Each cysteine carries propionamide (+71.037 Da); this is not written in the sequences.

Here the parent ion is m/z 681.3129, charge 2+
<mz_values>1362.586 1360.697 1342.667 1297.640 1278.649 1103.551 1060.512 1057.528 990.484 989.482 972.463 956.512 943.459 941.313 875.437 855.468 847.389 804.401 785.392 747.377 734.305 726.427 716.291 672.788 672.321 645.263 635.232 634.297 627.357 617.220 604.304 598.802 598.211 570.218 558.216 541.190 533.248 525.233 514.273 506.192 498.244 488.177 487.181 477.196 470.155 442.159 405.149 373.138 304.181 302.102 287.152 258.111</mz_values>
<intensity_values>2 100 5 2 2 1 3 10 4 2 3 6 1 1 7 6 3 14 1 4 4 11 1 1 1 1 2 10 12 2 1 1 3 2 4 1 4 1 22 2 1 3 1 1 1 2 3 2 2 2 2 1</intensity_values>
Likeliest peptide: DADANAGLTSCPR
Estimated probability: 99%
Mods: only the fixed ones
Formula: C53H88N18O22S
Theoretical neutral mass: 1360.6041 Da
Share of listed intensity explained: 22%
Backbone bonds with an ion: 7 of 12
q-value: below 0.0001
Protein: SH3 and PX domain-containing protein 2A (SH3PXD2A, Q5TCZ1)
Protein positions: 739-751
Fragment annotation: 804.401 = y7, 634.297 = y5, 875.437 = y8, 558.216 = b6, 533.248 = y4, 747.377 = y6, 972.463 = y9-NH3, 598.211 = b7-NH3, 1060.512 = y10, 989.482 = y9, 373.138 = b4, 302.102 = b3, 672.788 = parent-NH3(2+), 487.181 = b5, 470.155 = b5-NH3, 541.190 = b6-NH3
Another precursor seems to contribute: AGEM(ox)TEVLPNQR [z=2] - 506.192 = b5, 514.273 = y4, 627.357 = y5, 635.232 = b6, 726.427 = y6, 734.305 = b7, 847.389 = b8, 855.468 = y7, 956.512 = y8, 1103.551 = y9

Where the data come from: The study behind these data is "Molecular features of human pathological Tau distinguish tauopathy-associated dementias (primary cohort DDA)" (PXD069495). Biological source: Homo sapiens. Recorded for this sample: material: cerebral cortex; clinical group: chronic traumatic encephalopathy; extract: sarkosyl-insoluble fraction. The digestion used trypsin. The data come from timsTOF Pro.